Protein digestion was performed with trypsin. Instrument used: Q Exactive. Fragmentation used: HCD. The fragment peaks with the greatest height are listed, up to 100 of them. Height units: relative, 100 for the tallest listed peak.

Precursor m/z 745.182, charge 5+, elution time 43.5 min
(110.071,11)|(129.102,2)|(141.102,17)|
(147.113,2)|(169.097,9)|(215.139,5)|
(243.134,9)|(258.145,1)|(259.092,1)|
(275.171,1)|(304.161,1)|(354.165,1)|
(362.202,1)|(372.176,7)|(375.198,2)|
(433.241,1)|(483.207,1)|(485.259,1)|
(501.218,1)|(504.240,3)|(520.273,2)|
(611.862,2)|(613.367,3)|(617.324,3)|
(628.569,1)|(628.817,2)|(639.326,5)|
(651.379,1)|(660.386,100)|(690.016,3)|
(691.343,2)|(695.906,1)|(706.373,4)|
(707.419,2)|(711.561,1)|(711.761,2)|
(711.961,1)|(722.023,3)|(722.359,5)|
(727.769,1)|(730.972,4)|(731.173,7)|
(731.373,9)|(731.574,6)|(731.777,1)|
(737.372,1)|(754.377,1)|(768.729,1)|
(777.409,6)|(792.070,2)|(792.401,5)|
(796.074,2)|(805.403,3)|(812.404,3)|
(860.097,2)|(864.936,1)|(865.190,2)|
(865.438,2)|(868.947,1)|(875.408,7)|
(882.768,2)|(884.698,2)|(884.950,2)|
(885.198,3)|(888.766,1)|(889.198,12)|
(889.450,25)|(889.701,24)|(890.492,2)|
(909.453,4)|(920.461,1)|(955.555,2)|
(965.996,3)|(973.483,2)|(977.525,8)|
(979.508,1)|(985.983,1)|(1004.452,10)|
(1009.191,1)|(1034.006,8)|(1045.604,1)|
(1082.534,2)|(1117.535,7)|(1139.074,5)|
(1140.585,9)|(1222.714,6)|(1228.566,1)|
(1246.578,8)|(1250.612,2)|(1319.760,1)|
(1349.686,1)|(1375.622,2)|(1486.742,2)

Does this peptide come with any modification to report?
Yes, it has carbamidomethylation on C5.

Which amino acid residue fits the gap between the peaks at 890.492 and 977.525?
With a residue mass of 87.032, serine (S) matches the gap of 87.033.

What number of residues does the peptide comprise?
34 residues.

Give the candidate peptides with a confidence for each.
APPGC[+57.0215]LTPERIPEVHHISQDPLHYSIASVSASQK
How sure: 0.99

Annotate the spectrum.
- 147.113: y1
- 275.171: y2
- 362.202: y3
- 433.241: y4
- 520.273: y5
- 706.373: y7
- 777.409: y8
- 890.492: y9
- 977.525: y10
- 1140.585: y11
- 639.326: y12^2
- 909.453: y17^2
- 965.996: y18^2
- 690.016: y19^3
- 768.729: y21^3
- 1009.191: y27^3
- 711.561: y32^5
- 730.972: y33^5
- 169.097: b2
- 129.102: y1-18
- 258.145: y2-17
- 141.102: a2
- 110.071: imm(H)
- 711.761: y32^5 13C
- 711.961: y32^5 13C2
- 731.173: y33^5 13C
- 731.373: y33^5 13C2
- 731.574: y33^5 13C3
Likely co-fragmented peptide: IEELEEEIEAER, charge 2, m/z 744.86; its peaks: b2 243.134, y2 304.161, b3 372.176, y3 375.198, b4 485.259, y4 504.240, y5 617.324, y7 875.408, y8 1004.452, y9 1117.535, y10 1246.578, y11 1375.622